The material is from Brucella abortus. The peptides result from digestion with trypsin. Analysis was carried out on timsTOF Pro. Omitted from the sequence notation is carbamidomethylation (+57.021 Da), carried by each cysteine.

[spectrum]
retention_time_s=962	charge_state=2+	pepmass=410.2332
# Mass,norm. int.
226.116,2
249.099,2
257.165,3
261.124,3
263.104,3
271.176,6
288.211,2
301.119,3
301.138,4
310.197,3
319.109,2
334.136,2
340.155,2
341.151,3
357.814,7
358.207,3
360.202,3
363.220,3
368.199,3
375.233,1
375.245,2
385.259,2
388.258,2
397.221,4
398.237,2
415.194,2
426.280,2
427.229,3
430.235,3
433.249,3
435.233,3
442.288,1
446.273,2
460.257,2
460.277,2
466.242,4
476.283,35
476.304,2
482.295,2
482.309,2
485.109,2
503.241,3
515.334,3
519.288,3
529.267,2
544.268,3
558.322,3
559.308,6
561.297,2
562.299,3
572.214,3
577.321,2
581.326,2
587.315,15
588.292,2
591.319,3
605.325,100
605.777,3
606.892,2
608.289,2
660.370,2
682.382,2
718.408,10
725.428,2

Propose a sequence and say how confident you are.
{"TIETSIR": "firm"}

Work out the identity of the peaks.
y5 = 605.325 | y4 = 476.283 | y5-H2O = 587.315 | y6 = 718.408 | y2-NH3 = 271.176 | y3-NH3 = 358.207 | y5-NH3 = 588.292 | y3 = 375.233